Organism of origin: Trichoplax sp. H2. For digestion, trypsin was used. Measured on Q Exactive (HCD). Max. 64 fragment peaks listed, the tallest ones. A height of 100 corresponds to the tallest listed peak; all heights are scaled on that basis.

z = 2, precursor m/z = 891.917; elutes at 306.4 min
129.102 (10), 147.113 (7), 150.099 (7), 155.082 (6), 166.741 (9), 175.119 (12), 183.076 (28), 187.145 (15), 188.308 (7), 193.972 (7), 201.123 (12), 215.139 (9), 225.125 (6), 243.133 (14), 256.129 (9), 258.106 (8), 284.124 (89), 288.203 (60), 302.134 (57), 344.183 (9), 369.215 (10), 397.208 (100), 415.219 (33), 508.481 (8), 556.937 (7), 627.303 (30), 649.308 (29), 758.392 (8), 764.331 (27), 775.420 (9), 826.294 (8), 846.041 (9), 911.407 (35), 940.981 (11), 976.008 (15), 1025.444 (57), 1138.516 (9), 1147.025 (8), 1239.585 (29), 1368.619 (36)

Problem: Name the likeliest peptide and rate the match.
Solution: (ac)-SATLETLNFDNSC(cam)LR, probability 0.99

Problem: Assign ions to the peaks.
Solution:
b4-H2O: 397.208
b3-H2O: 284.124
y2: 288.203
b3: 302.134
y8: 1025.444
y11: 1368.619
y7: 911.407
b4: 415.219
b6-H2O: 627.303
y5: 649.308
y10: 1239.585
b2-H2O: 183.076
y6: 764.331
int TL-CO: 187.145
int LE: 243.133
y1: 175.119
int TL: 215.139
int TLE: 344.183
b7: 758.392
int LE-H2O: 225.125

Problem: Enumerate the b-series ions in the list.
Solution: b3, b4 and b7.

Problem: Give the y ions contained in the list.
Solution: y1, y2, y5, y6, y7, y8, y10 and y11.

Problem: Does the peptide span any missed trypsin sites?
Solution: No.

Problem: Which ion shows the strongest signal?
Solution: It is b4-H2O at m/z 397.208: the first 4 residues (SATL), charge 1+ after loss of water.